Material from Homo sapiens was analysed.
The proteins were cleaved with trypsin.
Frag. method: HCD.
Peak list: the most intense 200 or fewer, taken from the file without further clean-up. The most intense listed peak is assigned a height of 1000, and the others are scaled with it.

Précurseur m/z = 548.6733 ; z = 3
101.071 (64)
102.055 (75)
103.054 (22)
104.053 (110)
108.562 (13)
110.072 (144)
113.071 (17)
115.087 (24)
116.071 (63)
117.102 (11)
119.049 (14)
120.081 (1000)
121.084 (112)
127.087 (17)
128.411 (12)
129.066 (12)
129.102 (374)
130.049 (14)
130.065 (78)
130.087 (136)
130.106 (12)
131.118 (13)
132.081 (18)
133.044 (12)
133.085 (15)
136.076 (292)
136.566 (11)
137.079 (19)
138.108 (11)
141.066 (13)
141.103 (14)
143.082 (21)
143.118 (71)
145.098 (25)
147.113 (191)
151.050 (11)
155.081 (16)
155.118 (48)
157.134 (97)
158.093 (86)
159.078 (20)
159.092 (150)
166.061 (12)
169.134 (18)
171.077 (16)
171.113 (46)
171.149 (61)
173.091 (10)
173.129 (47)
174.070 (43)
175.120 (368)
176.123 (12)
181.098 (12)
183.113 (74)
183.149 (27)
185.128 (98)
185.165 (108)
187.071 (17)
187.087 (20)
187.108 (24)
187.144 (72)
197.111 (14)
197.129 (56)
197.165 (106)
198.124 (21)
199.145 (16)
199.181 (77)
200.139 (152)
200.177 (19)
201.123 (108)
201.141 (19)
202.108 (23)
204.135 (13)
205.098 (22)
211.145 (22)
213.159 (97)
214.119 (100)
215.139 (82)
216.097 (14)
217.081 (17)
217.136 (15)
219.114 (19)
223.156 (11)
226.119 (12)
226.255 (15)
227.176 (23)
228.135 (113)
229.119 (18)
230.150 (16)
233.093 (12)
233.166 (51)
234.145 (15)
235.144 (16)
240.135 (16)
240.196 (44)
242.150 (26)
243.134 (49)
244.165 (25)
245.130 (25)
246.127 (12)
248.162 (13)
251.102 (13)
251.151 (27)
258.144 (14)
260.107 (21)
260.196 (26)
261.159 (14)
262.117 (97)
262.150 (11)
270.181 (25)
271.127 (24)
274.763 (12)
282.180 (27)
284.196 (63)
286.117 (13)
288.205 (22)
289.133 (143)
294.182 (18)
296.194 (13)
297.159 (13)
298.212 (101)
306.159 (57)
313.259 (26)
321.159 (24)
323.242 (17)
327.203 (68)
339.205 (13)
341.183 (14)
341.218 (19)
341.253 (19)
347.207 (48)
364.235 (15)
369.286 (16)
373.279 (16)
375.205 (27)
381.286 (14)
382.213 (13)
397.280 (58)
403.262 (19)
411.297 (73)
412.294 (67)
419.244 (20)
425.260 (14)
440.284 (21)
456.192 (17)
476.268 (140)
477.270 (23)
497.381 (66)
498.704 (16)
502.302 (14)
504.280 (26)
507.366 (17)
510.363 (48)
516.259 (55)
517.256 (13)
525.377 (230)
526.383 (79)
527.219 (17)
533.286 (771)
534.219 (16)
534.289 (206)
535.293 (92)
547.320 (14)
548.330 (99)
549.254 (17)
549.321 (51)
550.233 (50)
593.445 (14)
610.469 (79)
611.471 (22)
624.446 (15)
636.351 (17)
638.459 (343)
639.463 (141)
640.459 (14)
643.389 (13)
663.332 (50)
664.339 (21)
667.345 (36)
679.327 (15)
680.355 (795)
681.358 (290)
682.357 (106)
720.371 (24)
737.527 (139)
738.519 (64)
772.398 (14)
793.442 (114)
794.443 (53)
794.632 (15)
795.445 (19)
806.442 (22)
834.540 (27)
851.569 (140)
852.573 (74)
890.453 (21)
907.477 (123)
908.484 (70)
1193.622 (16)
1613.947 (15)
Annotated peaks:
  175.120 y1
  306.159 y2
  419.244 y3
  476.268 y4
  533.286 y5
  680.355 y6
  793.442 y7
  907.477 y8
  341.253 b3
  412.294 b4
  525.377 b5
  638.459 b6
  737.527 b7
  851.569 b8
  158.093 y1-NH3
  289.133 y2-NH3
  516.259 y5-NH3
  663.332 y6-NH3
  890.453 y8-NH3
  211.145 b2-NH3
  323.242 b3-H2O
  507.366 b5-H2O
  834.540 b8-NH3
  200.177 a2
  313.259 a3
  497.381 a5
  610.469 a6
  143.118 int(GI-CO)
  157.134 int(LA-CO)
  171.113 int(GI)
  185.128 int(LA)
  185.165 int(VL-CO)
  199.181 int(IL-CO)
  200.139 int(NI-CO)
  205.098 int(FG)
  213.159 int(VL)
  214.119 int(VN)
  217.136 int(IM-CO)
  227.176 int(IL)
  228.135 int(NI)
  233.166 int(IF-CO)
  245.130 int(IM)
  261.159 int(IF)
  262.117 int(FGG)
  284.196 int(VLA)
  298.212 int(LAI)
  327.203 int(LVN)
  375.205 int(NIF)
  397.280 int(VLAI)
  411.297 int(LAIL)
  440.284 int(ILVN)
  104.053 imm(M)
  120.081 imm(F)
  121.084 imm(F) iso1
  176.123 y1 iso1
  201.141 int(NI-CO) iso1
  477.270 y4 iso1
  526.383 b5 iso1
  534.289 y5 iso1
  535.293 y5 iso2
  611.471 a6 iso1
  639.463 b6 iso1
  664.339 y6-NH3 iso1
  681.358 y6 iso1
  682.357 y6 iso2
  794.443 y7 iso1
  795.445 y7 iso2
  852.573 b8 iso1
  908.484 y8 iso1
Peptide call: KVLAILVNIFGGIMR (99%)
Modified residues: none
Chemical formula: C77H134N20O17S
Precursor mass error: +1.5 ppm
Share of listed intensity explained: 64%
Bond coverage: 12 of 14
Source protein: Succinate--CoA ligase [ADP-forming] subunit beta, mitochondrial (SUCLA2, Q9P2R7)
Protein positions: 369-383
Neutral mass: 1642.998 Da
Order not shown by the fragments: K1-L3